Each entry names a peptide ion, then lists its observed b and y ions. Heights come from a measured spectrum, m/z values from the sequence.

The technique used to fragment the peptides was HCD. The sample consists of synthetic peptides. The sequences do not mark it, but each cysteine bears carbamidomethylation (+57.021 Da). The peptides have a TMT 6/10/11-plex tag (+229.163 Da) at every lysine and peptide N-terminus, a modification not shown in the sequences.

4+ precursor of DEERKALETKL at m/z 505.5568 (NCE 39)
132.102 80 <y(1)>
345.197 579 <b(1)>
372.885 50 <b(5) 3+>
380.195 140 <b(4) 2+>
396.564 60 <b(6) 3+>
434.259 50 <b(7) 3+>
472.982 150 <y(8) 3+>
474.240 669 <b(2)>
477.273 999 <b(8) 3+>
489.360 340 <y(2)>
510.956 30 <b(9) 3+>
515.996 929 <y(9) 3+>
558.824 20 <b(5) 2+>
559.010 460 <y(10) 3+>
590.407 490 <y(3)>
594.343 50 <b(6) 2+>
603.282 190 <b(3)>
630.918 130 <y(7) 2+>
715.406 50 <b(8) 2+>
719.450 300 <y(4)>
765.930 60 <b(9) 2+>
832.534 100 <y(5)>
903.571 80 <y(6)>

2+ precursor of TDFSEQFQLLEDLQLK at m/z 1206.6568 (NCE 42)
331.218 190 <b(1)>
376.276 589 <y(1)>
446.245 999 <b(2)>
489.360 350 <y(2)>
593.313 250 <b(3)>
617.418 150 <y(3)>
680.345 210 <b(4)>
730.502 220 <y(4)>
809.388 320 <b(5)>
845.529 70 <y(5)>
937.446 360 <b(6)>
974.572 50 <y(6)>
1084.515 140 <b(7)>
1087.656 40 <y(7)>
1200.740 30 <y(8)>
1212.573 150 <b(8)>
1325.657 50 <b(9)>
1438.742 10 <b(10)>

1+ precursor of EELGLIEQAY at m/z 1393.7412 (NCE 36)
182.081 20 <y(1)>
359.213 210 <b(1)>
488.255 509 <b(2)>
601.339 270 <b(3)>
658.361 999 <b(4)>
771.445 689 <b(5)>
884.529 240 <b(6)>
1013.572 220 <b(7)>
1141.630 80 <b(8)>
1212.667 20 <b(9)>

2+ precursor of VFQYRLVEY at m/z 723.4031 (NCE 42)
182.081 130 <y(1)>
311.124 20 <y(2)>
329.239 619 <b(1)>
462.269 390 <b(5) 2+>
476.307 569 <b(2)>
518.811 60 <b(6) 2+>
568.345 50 <b(7) 2+>
604.366 999 <b(3)>
632.866 40 <b(8) 2+>
679.377 120 <y(5)>
767.429 270 <b(4)>
842.441 90 <y(6)>
923.530 10 <b(5)>
970.499 60 <y(7)>
1117.568 200 <y(8)>

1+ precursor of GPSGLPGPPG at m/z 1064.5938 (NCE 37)
173.092 90 <y(2)>
270.145 360 <y(3)>
287.192 140 <b(1)>
327.166 60 <y(4)>
384.244 20 <b(2)>
424.219 130 <y(5)>
471.276 140 <b(3)>
528.298 999 <b(4)>
537.303 20 <y(6)>
641.382 619 <b(5)>
738.435 60 <b(6)>
795.456 200 <b(7)>